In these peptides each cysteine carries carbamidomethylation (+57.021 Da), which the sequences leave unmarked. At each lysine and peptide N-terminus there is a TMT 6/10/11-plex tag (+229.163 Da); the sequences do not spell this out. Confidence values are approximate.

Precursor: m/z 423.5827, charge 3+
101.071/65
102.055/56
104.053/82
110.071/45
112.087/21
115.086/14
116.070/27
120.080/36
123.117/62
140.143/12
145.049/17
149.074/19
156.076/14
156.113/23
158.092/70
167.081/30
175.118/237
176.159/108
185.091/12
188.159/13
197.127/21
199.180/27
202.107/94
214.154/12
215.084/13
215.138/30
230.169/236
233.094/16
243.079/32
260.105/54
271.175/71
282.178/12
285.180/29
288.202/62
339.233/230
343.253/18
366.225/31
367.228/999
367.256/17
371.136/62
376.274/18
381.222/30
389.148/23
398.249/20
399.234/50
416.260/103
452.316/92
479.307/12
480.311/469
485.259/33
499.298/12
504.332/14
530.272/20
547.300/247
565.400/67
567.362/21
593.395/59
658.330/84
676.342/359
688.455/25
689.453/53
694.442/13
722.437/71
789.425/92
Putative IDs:
1) HLLEMQLR 0.99
Mods: only the fixed ones
Share of listed intensity explained: 81%
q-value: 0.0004
From protein: SAC domain-containing protein (NEMVEDRAFT_v1g241731, A7RZB6)
Position in protein: 474-481
Neutral mass: 1267.726 Da
Peak annotations:
| m/z | ion |
|---|---|
| 175.118 | y1 |
| 288.202 | y2 |
| 416.260 | y3 |
| 547.300 | y4 |
| 676.342 | y5 |
| 789.425 | y6 |
| 367.228 | b1 |
| 480.311 | b2 |
| 593.395 | b3 |
| 722.437 | b4 |
| 158.092 | y1-NH3 |
| 271.175 | y2-NH3 |
| 398.249 | y3-H2O |
| 399.234 | y3-NH3 |
| 530.272 | y4-NH3 |
| 658.330 | y5-H2O |
| 339.233 | a1 |
| 452.316 | a2 |
| 565.400 | a3 |
| 694.442 | a4 |
| 260.105 | int(MQ) |
| 371.136 | int(EMQ-H2O) |
| 389.148 | int(EMQ) |
| 101.071 | immonium Q |
| 102.055 | immonium E |
| 104.053 | immonium M |
| 110.071 | immonium H |
| 112.087 | immonium R-NH3 |
| 230.169 | whole tag |

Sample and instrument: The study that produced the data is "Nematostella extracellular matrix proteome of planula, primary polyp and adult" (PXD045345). The sample material stems from Nematostella vectensis. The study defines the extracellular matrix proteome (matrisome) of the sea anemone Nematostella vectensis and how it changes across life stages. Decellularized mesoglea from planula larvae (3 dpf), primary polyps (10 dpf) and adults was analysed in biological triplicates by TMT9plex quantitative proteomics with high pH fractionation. Recorded for this sample: material: decellularized mesoglea (extracellular matrix). Peptides were produced with trypsin as the protease. MS instrument: Q Exactive.